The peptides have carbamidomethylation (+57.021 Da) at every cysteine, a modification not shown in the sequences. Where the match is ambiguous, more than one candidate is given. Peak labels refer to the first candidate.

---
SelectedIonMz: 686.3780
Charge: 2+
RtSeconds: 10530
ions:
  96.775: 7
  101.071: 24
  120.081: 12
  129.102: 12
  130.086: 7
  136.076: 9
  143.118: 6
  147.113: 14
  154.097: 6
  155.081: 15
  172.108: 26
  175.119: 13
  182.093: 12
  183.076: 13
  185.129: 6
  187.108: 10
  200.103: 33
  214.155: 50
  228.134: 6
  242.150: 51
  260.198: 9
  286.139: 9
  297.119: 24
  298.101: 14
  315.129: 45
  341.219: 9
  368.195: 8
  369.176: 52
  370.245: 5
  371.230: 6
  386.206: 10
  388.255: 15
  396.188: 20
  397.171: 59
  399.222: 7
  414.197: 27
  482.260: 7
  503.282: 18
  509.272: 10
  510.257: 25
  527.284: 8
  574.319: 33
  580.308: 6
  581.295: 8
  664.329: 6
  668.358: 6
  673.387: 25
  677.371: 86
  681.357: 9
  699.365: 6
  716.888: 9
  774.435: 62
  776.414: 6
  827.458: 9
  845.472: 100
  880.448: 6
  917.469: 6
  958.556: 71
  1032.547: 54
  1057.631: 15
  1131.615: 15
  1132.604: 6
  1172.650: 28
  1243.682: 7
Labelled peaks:
* 147.113 = y1+
* 260.198 = y2+
* 388.255 = y3+
* 503.282 = y4+
* 574.319 = y5+
* 673.387 = y6+
* 774.435 = y7+
* 845.472 = y8+
* 958.556 = y9+
* 1057.631 = y10+
* 1172.650 = y11+
* 1243.682 = y12+
* 200.103 = b2+
* 315.129 = b3+
* 414.197 = b4+
* 527.284 = b5+
* 699.365 = b7+
* 129.102 = y1-H2O+
* 130.086 = y1-NH3+
* 370.245 = y3-H2O+
* 371.230 = y3-NH3+
* 827.458 = y8-H2O+
* 182.093 = b2-H2O+
* 183.076 = b2-NH3+
* 297.119 = b3-H2O+
* 298.101 = b3-NH3+
* 396.188 = b4-H2O+
* 397.171 = b4-NH3+
* 509.272 = b5-H2O+
* 510.257 = b5-NH3+
* 580.308 = b6-H2O+
* 581.295 = b6-NH3+
* 681.357 = b7-H2O+
* 101.071 = a1+
* 172.108 = a2+
* 386.206 = a4+
* 677.371 = precursor-H2O++
* 185.129 = internal LA
* 214.155 = internal QL-CO
* 242.150 = internal QL
* 286.139 = internal ADV
* 399.222 = internal ADVL
Proposed peptide: QADVLATVADQLK - very high, 99%
PTMs: none
Mass error: +0.7 ppm
Share of listed intensity explained: 79%
Bonds covered: 12 of 12
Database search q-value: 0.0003
Residues the ladder does not order: none

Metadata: The sample: organism: Synechococcus; treatment: cyanophage infection. Protease used: trypsin. Precursors were fragmented using HCD; instrument: Q Exactive.